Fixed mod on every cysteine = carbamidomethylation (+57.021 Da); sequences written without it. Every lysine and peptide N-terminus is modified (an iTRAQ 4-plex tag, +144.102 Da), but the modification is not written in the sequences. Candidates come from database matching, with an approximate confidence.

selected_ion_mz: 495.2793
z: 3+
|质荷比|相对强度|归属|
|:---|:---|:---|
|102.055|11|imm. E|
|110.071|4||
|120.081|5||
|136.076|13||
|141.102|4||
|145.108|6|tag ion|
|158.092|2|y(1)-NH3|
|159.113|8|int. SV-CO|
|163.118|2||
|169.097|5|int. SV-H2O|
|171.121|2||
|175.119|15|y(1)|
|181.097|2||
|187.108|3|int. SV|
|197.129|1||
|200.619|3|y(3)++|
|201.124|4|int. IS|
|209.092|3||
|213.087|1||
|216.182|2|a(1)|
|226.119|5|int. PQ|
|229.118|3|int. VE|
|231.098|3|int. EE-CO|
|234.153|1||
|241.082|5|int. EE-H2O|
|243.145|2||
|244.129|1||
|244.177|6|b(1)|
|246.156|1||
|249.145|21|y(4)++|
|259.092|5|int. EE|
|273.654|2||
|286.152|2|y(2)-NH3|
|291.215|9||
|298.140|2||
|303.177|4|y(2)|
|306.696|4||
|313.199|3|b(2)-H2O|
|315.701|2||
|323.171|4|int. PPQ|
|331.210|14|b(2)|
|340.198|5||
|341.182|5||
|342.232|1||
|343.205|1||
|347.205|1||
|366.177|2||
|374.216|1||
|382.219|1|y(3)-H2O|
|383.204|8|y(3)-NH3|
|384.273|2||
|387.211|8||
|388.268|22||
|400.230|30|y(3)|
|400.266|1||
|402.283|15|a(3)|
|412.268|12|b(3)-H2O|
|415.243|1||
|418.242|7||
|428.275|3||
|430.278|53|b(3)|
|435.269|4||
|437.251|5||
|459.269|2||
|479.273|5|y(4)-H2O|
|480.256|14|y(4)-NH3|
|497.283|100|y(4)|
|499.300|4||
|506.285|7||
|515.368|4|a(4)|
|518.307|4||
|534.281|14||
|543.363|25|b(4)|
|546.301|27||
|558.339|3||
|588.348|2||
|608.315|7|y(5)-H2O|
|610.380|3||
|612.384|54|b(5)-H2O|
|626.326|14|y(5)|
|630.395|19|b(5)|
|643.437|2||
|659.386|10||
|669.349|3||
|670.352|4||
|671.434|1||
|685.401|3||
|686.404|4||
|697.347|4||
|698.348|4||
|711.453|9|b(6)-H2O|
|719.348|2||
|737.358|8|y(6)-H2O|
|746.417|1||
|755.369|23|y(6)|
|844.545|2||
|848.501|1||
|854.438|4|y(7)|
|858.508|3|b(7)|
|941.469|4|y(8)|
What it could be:
1. VSVISVEEPPQR (prob. 0.99)
Calculated monoisotopic mass: 1482.8164 Da
Precursor error: -0.2 ppm
Intensity explained: 70%
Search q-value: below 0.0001
Protein's organism: Mus musculus

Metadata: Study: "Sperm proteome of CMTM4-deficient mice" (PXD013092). The sample was prepared from Mus musculus. Experimental condition: material: sperm; itraq mix: Cmtm4 knockout and wild type. Proteolysis: trypsin. Measurements were performed with Q Exactive as the instrument.